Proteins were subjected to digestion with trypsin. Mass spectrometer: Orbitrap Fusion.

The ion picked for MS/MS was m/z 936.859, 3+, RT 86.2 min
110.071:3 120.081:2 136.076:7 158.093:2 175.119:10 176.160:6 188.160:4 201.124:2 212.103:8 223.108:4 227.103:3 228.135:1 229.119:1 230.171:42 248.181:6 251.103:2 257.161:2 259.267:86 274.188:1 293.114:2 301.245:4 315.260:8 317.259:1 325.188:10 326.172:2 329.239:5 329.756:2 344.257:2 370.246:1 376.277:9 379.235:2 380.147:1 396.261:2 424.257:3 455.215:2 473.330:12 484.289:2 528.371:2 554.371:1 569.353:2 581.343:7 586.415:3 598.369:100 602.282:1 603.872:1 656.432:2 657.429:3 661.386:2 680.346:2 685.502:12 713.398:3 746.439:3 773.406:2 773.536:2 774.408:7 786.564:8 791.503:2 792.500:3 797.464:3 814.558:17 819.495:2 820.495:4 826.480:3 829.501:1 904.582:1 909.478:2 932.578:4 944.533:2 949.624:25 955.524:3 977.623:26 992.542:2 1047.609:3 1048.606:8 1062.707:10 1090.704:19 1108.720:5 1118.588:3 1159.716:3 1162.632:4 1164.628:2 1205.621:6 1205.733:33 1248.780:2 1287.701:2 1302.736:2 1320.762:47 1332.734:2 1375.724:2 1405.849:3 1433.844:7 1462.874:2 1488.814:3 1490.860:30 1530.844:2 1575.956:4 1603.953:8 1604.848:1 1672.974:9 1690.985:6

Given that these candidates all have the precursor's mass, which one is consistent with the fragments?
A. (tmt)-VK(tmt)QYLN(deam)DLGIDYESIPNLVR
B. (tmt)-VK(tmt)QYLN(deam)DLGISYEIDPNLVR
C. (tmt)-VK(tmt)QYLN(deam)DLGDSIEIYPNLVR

Answer: B
Matches (b and y ions) = 15 for A, 20 for B and 13 for C.

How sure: almost certain
Annotation: 136.076 [immonium Y], 158.093 [y1-NH3], 175.119 [y1], 201.124 [internal-IS], 212.103 [internal-PN], 223.108 [internal-SY-CO], 228.135 [internal-NL], 229.119 [internal-LN(deam)], 230.171 [intact tag], 251.103 [internal-SY], 257.161 [y2-NH3], 274.188 [y2], 293.114 [internal-YE], 301.245 [a1], 325.188 [internal-PNL], 326.172 [internal-IDP], 329.239 [b1], 370.246 [y3-NH3], 380.147 [internal-SYE], 424.257 [internal-PNLV], 455.215 [internal-EIDP], 484.289 [y4-NH3], 581.343 [y5-NH3], 598.369 [y5], 713.398 [y6], 786.564 [a3], 814.558 [b3], 826.480 [y7], 949.624 [a4], 955.524 [y8], 977.623 [b4], 1062.707 [a5], 1090.704 [b5], 1118.588 [y9], 1205.621 [y10], 1205.733 [b6], 1320.762 [b7], 1375.724 [y12], 1405.849 [a8], 1433.844 [b8], 1462.874 [a9], 1488.814 [y13], 1490.860 [b9], 1575.956 [a10], 1603.953 [b10], 1672.974 [b11-H2O], 1690.985 [b11]